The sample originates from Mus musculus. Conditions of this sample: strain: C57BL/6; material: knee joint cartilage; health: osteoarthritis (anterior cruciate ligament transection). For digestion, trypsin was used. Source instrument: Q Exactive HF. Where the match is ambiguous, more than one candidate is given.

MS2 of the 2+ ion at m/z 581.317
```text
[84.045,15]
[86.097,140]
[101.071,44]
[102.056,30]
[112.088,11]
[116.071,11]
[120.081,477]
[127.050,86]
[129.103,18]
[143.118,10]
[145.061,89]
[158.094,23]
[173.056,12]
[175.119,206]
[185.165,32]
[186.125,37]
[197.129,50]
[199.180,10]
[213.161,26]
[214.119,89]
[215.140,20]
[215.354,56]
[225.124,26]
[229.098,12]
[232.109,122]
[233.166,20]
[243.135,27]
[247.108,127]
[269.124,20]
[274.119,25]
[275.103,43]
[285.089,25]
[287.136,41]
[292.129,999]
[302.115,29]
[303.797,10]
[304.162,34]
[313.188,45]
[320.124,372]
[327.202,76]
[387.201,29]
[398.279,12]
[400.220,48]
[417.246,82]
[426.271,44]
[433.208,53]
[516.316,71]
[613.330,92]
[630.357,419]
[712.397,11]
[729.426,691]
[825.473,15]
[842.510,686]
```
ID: [+57.0215]-DFLVNVLER (moderate); or D[+57.0215]FLVNVLER (very weak)
Source protein: Collagen alpha-3(VI) chain (Col6a3, E9PWQ3)
Protein positions: 262-270
Protein's organism: Mus musculus
Peaks accounted for (top candidate): y(1) at 175.119 | y(2) at 304.162 | y(3) at 417.246 | y(4) at 516.316 | y(5) at 630.357 | y(6) at 729.426 | y(7) at 842.510 | b(1) at 173.056 | b(2) at 320.124 | b(3) at 433.208 | y(1)-NH3 at 158.094 | y(2)-NH3 at 287.136 | y(3)-NH3 at 400.220 | y(5)-NH3 at 613.330 | y(6)-NH3 at 712.397 | b(2)-H2O at 302.115 | a(1) at 145.061 | a(2) at 292.129 | internal LV-CO at 185.165 | internal VN-CO at 186.125 | internal LV at 213.161 | internal VN at 214.119 | internal LE-CO at 215.140 | internal LE-H2O at 225.124 | internal LE at 243.135 | internal VNV at 313.188 | internal LVN at 327.202 | internal LVNV at 426.271 | imm(E-H2O) at 84.045 | imm(L/I) at 86.097 | imm(E) at 102.056 | imm(R-NH3) at 112.088 | imm(F) at 120.081